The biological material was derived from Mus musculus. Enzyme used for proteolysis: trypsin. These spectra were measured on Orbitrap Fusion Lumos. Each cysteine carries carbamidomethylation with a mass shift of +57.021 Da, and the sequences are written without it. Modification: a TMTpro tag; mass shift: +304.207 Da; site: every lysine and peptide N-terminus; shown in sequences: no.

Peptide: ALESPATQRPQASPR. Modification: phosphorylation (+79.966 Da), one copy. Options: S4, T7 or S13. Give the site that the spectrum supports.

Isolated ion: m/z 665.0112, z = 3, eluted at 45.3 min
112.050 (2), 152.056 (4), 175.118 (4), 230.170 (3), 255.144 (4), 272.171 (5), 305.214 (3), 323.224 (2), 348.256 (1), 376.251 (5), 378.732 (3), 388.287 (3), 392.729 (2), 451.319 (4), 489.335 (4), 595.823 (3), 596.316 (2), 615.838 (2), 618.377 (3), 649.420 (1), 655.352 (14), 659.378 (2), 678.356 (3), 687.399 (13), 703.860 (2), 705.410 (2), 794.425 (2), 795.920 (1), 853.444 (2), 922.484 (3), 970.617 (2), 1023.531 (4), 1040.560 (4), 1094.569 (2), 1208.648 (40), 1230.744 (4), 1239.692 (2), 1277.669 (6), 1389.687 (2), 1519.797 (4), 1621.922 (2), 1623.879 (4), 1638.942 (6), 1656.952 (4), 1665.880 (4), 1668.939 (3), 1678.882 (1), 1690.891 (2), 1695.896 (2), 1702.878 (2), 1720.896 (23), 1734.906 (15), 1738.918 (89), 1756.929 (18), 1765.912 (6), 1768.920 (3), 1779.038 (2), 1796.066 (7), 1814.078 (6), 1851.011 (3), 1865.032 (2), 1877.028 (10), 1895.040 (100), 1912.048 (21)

The modification is assigned to S4: ALES(ph)PATQRPQASPR. The modification must be on S4, not on T7, to fit y(9) at 1040.560 and y(11) at 1208.648. Putting the modification on S4 matches y(6) at 655.352, y(9) at 1040.560 and y(11) at 1208.648; putting it on S13 does not.

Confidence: firm
Peak annotations: {"y(11)": 1208.65, "y(6)": 655.35, "b(4)-H3PO4": 687.40, "y(12)-H3PO4": 1277.67, "y(2)": 272.17, "b(1)": 376.25, "y(14)-H3PO4": 1519.80, "y(1)": 175.12, "y(9)-NH3": 1023.53, "y(2)-NH3": 255.14, "b(13)-H3PO4": 1623.88, "b(2)": 489.34, "y(9)": 1040.56, "cleaved tag": 305.21, "b(3)": 618.38, "y(11)-H2O^2+": 595.82, "y(8)-NH3": 922.48, "y(7)-NH3": 794.43, "y(11)-NH3^2+": 596.32, "y(13)-H3PO4^2+": 703.86, "y(10)-NH3": 1094.57, "a(1)": 348.26}